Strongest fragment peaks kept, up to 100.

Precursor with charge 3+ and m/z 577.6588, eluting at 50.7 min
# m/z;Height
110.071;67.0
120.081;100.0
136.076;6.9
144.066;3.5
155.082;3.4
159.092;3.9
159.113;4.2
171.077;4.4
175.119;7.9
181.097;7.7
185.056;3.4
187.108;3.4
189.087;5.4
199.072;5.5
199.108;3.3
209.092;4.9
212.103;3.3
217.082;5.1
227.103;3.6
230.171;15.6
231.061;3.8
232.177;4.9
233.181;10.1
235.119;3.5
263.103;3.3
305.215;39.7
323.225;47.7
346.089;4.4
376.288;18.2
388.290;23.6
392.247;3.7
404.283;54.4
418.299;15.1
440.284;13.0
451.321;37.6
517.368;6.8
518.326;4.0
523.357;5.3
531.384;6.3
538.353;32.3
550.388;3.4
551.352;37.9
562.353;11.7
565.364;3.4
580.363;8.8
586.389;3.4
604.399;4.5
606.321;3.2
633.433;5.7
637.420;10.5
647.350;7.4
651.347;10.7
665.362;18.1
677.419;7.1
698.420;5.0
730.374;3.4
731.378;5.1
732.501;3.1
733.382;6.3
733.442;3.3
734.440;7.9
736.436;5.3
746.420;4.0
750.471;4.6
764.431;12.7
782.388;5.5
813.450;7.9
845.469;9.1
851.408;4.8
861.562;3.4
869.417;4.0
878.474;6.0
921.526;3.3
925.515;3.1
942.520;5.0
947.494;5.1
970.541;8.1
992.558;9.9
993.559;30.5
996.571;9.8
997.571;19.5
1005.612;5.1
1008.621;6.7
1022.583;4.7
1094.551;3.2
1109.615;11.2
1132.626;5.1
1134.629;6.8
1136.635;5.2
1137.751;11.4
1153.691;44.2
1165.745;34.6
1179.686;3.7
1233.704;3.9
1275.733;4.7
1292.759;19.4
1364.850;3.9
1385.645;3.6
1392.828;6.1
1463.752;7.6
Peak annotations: y1 (451.321); y2 (538.353); y3 (637.420); b1 (418.299); b3 (665.362); b4 (764.431); b5 (878.474); b7 (1094.551); b3-H2O (647.350); b4-H2O (746.420); b6-H2O (947.494); a4 (736.436); tag ion (305.215)
Assignment: (+304.21)-LC(+57.02)SVNSEVSK(+304.21) 0.90
Mods: a TMTpro tag on the N-terminus, carbamidomethylation on C2 and a TMTpro tag on K10
Elemental formula: C61[13C]14H129N15[15N]4O24S
Calculated mass: 1729.9530 Da
Precursor error: +0.9 ppm
Cleavages seen: 7 of 9
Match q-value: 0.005
Observed mass: 1729.955 Da

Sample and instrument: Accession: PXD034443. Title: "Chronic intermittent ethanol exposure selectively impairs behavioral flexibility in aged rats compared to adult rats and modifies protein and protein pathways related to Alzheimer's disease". The sample is from Rattus norvegicus. Recorded for this sample: material: hippocampus; time: aged (70 weeks old at start); tmt mix: ethanol gavage and water gavage rats; fraction: 6. Protein cleavage by trypsin. Spectra were acquired on Q Exactive HF.